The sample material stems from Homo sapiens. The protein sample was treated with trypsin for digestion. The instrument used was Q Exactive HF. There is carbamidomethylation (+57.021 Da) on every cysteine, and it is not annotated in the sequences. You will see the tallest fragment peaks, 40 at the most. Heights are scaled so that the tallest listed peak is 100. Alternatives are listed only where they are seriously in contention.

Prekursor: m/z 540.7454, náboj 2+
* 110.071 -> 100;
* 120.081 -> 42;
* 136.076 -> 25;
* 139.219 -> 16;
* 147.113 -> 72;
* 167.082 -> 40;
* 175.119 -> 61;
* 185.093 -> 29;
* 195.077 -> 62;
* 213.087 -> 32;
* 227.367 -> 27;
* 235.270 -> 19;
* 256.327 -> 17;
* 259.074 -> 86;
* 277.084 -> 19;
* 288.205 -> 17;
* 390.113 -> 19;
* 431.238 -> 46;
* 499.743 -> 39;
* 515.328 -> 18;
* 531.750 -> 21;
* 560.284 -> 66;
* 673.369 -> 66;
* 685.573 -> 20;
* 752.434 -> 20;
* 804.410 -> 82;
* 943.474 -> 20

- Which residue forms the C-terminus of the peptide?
  Residue: lysine (K).

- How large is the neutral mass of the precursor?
  (m/z − 1.00728) × 2 = 1079.476 Da.

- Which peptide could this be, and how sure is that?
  {"EM[Oxidation]MLEHFK": 0.99}

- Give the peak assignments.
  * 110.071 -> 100 [Imm-H];
* 120.081 -> 42 [Imm-F];
* 136.076 -> 25 [none];
* 139.219 -> 16 [none];
* 147.113 -> 72 [y1];
* 167.082 -> 40 [none];
* 175.119 -> 61 [none];
* 185.093 -> 29 [none];
* 195.077 -> 62 [none];
* 213.087 -> 32 [b2-CH4SO];
* 227.367 -> 27 [none];
* 235.270 -> 19 [none];
* 256.327 -> 17 [none];
* 259.074 -> 86 [b2-H2O];
* 277.084 -> 19 [b2];
* 288.205 -> 17 [none];
* 390.113 -> 19 [b3-H2O];
* 431.238 -> 46 [y3];
* 499.743 -> 39 [none];
* 515.328 -> 18 [none];
* 531.750 -> 21 [none];
* 560.284 -> 66 [y4];
* 673.369 -> 66 [y5];
* 685.573 -> 20 [none];
* 752.434 -> 20 [none];
* 804.410 -> 82 [y6];
* 943.474 -> 20 [none]

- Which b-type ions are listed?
  b2.